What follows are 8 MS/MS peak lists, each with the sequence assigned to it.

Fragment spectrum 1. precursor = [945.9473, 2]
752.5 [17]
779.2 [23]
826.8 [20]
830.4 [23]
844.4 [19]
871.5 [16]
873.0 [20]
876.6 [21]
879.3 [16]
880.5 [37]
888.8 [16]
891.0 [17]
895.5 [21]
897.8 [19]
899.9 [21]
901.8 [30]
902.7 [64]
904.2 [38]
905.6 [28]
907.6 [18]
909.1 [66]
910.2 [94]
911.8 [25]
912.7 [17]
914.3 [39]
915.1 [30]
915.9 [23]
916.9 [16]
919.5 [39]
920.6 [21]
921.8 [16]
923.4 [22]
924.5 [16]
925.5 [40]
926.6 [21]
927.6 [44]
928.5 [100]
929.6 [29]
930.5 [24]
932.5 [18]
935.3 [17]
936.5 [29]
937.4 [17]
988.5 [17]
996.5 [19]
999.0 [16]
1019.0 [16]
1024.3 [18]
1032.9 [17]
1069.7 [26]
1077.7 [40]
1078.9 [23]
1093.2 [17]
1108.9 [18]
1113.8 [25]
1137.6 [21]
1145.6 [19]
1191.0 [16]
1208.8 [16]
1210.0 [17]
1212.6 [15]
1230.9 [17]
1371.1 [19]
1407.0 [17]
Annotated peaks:
- 1077.7: y9
- 1078.9: y9 M+1
Peptide call: WGGLATDISDDQQDITR (90%)
Share of listed intensity explained: 4%

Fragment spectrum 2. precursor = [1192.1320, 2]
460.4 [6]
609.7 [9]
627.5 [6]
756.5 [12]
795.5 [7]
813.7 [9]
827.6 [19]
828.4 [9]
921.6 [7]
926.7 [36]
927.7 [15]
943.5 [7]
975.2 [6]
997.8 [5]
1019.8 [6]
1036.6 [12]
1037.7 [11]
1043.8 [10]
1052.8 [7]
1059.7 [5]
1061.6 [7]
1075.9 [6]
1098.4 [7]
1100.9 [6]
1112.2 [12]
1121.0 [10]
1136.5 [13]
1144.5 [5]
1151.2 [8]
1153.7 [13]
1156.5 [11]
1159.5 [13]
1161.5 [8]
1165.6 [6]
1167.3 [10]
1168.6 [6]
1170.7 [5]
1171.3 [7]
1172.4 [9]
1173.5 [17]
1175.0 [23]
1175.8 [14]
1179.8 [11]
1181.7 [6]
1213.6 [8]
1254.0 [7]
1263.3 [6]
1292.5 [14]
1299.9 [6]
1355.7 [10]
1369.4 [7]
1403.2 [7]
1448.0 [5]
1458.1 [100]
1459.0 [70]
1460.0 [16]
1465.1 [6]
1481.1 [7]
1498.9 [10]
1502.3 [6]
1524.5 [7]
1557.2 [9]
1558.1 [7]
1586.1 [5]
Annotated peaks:
- 609.7: b6
- 756.5: b7
- 827.6: b8
- 828.4: b8 M+1
- 926.7: b9
- 927.7: b9 M+1
- 1043.8: y19++
- 1100.9: y10
- 1170.7: b11
- 1213.6: y11
- 1458.1: y13
- 1459.0: y13 M+1
Peptide call: [+42.0106]-ASPVVLM[+15.9949]AVPM[+15.9949]LPDLELALDSK (90%)
Share of listed intensity explained: 40%

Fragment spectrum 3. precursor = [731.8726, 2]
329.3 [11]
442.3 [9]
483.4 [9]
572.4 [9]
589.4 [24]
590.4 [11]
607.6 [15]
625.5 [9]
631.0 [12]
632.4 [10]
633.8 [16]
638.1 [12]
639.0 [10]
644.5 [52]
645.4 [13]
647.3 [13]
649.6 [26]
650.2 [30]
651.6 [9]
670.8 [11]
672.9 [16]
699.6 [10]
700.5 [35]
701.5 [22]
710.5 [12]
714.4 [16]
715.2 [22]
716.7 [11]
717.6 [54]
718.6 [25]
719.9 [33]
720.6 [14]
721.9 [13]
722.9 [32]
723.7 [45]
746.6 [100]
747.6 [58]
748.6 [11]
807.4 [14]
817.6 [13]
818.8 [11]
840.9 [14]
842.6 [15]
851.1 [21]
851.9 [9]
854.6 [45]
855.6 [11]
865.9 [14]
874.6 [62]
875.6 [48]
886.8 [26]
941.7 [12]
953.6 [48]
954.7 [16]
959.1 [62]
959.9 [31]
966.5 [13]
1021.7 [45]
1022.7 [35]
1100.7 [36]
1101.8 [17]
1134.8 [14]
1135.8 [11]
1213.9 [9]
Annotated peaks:
- 329.3: b3
- 442.3: b4
- 572.4: b5-NH3
- 589.4: b5
- 590.4: b5 M+1
- 649.6: y5
- 699.6: b7-H2O
- 700.5: b7-NH3
- 717.6: b7
- 718.6: b7 M+1
- 722.9: prec-H2O++
- 746.6: y6
- 747.6: y6 M+1
- 817.6: y7
- 874.6: y8
- 1021.7: y9
- 1022.7: y9 M+1
- 1134.8: y10
- 1135.8: y10 M+1
Peptide call: DNVLFGAPYDPVR (98%)
Share of listed intensity explained: 39%

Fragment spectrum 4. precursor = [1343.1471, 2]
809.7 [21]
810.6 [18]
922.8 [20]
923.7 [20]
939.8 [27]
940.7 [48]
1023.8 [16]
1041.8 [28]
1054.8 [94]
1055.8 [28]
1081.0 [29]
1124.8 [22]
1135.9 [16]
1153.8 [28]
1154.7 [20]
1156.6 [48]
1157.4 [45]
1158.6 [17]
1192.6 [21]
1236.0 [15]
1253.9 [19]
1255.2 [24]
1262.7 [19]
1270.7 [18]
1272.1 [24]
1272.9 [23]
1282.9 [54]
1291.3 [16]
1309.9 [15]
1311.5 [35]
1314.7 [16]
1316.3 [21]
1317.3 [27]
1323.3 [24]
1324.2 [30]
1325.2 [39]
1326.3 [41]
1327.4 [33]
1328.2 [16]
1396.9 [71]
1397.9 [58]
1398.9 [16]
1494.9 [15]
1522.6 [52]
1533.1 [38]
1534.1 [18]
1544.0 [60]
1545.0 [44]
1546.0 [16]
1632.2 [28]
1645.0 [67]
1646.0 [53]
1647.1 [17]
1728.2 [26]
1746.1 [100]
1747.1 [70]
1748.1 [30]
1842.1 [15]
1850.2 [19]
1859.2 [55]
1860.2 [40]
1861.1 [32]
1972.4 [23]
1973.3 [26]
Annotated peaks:
- 809.7: b8-H2O
- 922.8: b9-H2O
- 923.7: b9-NH3
- 939.8: y8
- 940.7: b9
- 1023.8: b10-H2O
- 1041.8: b10
- 1054.8: y9
- 1055.8: y9 M+1
- 1124.8: b11-H2O
- 1135.9: y10-H2O
- 1153.8: y10
- 1154.7: y10 M+1
- 1282.9: y11
- 1396.9: y12
- 1397.9: y12 M+1
- 1533.1: b14
- 1534.1: b14 M+1
- 1544.0: y13
- 1545.0: y13 M+1
- 1632.2: b15
- 1645.0: y14
- 1646.0: y14 M+1
- 1746.1: y15
- 1842.1: y16-NH3
- 1859.2: y16
- 1860.2: y16 M+1
Peptide call: DAQNTLALLTTFNEVDM[+15.9949]TNAM[+15.9949]ALR (90%)
Share of listed intensity explained: 53%

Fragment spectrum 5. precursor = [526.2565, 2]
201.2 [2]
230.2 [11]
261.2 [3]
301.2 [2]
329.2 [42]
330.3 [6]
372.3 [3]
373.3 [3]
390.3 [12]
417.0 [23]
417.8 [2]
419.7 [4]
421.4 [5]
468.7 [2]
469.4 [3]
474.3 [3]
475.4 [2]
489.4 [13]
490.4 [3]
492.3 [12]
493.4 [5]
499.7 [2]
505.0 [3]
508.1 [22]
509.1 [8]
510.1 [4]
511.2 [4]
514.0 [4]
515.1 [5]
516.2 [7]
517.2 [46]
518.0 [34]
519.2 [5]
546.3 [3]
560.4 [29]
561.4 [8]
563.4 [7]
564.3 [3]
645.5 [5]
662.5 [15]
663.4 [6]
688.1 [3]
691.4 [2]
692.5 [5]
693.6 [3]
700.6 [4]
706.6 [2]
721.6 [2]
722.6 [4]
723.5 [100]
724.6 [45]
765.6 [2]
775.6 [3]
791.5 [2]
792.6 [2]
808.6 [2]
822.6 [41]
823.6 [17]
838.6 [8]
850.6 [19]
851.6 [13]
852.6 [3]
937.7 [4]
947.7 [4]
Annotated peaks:
- 230.2: b2
- 261.2: y2
- 301.2: a3
- 329.2: b3
- 372.3: y3-H2O
- 390.3: y3
- 469.4: y8++
- 474.3: b4-H2O
- 489.4: y4
- 490.4: y4 M+1
- 492.3: b4
- 493.4: b4 M+1
- 517.2: prec-H2O++
- 546.3: b5-NH3
- 560.4: y5
- 561.4: y5 M+1
- 563.4: b5
- 564.3: b5 M+1
- 645.5: b6-NH3
- 662.5: b6
- 663.4: b6 M+1
- 723.5: y6
- 724.6: y6 M+1
- 791.5: b7
- 822.6: y7
- 823.6: y7 M+1
Peptide call: NDVYAVENK (99%)
Share of listed intensity explained: 65%

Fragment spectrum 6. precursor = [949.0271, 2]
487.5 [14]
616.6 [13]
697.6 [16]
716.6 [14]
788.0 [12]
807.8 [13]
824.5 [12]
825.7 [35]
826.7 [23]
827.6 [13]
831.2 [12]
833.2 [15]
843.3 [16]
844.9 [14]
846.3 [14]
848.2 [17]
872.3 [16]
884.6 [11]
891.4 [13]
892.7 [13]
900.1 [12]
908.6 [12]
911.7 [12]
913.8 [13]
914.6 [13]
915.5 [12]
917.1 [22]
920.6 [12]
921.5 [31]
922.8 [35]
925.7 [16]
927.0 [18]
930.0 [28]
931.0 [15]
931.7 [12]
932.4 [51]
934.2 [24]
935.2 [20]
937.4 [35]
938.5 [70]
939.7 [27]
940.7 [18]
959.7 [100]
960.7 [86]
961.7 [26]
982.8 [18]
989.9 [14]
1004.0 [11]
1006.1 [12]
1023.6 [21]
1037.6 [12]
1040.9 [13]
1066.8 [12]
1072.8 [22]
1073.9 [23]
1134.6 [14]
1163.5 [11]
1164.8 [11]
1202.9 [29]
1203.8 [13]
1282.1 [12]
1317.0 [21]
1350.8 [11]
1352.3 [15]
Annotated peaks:
- 487.5: y4
- 616.6: y5
- 825.7: b7
- 826.7: b7 M+1
- 843.3: y14++
- 892.7: y15++
- 938.5: b8
- 939.7: b8 M+1
- 959.7: y8
- 1072.8: y9
- 1164.8: b10-H2O
Peptide call: IVLQELEIPFVEQPSR (90%)
Share of listed intensity explained: 26%

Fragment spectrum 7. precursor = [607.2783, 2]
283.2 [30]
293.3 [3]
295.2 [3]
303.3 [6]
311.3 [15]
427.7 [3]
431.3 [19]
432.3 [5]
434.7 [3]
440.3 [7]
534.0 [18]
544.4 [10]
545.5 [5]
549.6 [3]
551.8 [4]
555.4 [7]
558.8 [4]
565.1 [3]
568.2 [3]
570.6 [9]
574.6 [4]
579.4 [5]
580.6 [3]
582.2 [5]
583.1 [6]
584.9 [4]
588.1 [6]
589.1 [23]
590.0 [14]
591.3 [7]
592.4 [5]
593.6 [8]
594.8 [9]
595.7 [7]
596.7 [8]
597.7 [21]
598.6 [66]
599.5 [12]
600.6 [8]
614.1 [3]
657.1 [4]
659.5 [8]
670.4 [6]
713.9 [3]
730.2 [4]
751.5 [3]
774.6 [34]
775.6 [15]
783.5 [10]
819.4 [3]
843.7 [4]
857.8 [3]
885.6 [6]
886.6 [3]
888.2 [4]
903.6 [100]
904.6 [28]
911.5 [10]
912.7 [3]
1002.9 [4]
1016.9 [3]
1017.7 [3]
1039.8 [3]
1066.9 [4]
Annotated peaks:
- 283.2: a2
- 293.3: b2-H2O
- 303.3: y2
- 311.3: b2
- 431.3: y3
- 432.3: y3 M+1
- 440.3: b3
- 534.0: y8++
- 544.4: y4
- 545.5: y4 M+1
- 555.4: b4
- 598.6: prec-H2O++
- 659.5: y5
- 670.4: b5
- 774.6: y6
- 775.6: y6 M+1
- 783.5: b6
- 885.6: y7-H2O
- 903.6: y7
- 904.6: y7 M+1
- 911.5: b7
- 912.7: b7 M+1
Peptide call: FYEDDLQQR (99%)
Share of listed intensity explained: 63%

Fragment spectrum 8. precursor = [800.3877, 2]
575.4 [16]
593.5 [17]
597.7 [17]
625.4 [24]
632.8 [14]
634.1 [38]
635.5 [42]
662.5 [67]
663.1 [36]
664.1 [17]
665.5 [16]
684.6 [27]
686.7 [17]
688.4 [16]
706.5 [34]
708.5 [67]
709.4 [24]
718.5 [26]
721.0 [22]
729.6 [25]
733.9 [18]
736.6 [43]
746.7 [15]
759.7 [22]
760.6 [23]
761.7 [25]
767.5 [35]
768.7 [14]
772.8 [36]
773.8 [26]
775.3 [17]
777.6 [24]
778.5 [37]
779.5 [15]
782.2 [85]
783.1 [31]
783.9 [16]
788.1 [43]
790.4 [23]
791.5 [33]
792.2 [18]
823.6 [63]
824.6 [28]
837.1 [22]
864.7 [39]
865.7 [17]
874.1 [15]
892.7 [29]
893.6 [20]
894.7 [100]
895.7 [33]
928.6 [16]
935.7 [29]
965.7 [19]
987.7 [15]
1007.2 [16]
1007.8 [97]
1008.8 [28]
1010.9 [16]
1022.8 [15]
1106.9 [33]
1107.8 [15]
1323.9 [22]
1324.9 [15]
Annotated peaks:
- 575.4: b6-H2O
- 593.5: b6
- 706.5: b7
- 708.5: y6
- 709.4: y6 M+1
- 777.6: b8
- 791.5: prec-H2O++
- 823.6: y7
- 824.6: y7 M+1
- 892.7: b9
- 893.6: b9 M+1
- 894.7: y8
- 895.7: y8 M+1
- 1007.8: y9
- 1008.8: y9 M+1
- 1106.9: y10
- 1107.8: y10 M+1
Peptide call: SDSGFVIADPSTFTR (90%)
Share of listed intensity explained: 35%

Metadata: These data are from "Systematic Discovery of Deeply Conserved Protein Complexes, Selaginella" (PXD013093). The sample under study is from Selaginella moellendorffii. Proteins were digested with trypsin. Acquisition was done on Orbitrap Fusion Lumos. Fragment masses are of low resolution, good to about 0.5 m/z.